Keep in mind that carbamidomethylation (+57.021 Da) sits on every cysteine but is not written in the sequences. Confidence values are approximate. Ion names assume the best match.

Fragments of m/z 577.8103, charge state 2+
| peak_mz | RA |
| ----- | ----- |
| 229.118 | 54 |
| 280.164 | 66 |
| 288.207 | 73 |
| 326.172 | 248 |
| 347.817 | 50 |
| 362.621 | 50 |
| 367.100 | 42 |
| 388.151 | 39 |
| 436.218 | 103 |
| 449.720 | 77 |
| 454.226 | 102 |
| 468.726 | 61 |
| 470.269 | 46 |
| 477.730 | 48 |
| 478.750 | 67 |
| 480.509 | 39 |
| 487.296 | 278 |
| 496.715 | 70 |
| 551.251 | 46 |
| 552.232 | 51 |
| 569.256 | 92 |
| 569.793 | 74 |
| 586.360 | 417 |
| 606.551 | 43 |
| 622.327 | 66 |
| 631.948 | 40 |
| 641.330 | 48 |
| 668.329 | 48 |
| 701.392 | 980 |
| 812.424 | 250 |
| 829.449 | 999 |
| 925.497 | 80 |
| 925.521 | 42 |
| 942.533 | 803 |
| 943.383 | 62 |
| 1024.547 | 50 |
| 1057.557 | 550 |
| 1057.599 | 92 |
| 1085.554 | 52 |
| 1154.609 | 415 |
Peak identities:
229.12	internal DL
288.21	y2
326.17	b3
436.22	b4-H2O
454.23	b4
470.27	y4-NH3
487.30	y4
551.25	b5-H2O
552.23	b5-NH3
569.26	b5
586.36	y5
668.33	b6
701.39	y6
812.42	y7-NH3
829.45	y7
925.52	y8-NH3
942.53	y8
1057.56	y9
1154.61	p
Plausible peptides:
  PDLQDVAQLR [very strong]
Formula: C49H83N15O17; Mass error: -2.7 ppm; Intensity explained: 82%; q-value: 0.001; Protein's organism: Bos taurus; Order not fixed by the main ion series: A7-Q8, L9-R10

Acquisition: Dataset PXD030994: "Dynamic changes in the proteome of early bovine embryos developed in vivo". Taxon: Bos taurus. Experimental condition: strain: Holstein (donor dams); material: pooled embryos; setting: developed in vivo; time: 8-12 cell stage. The protease here was trypsin. Which instrument? timsTOF Pro.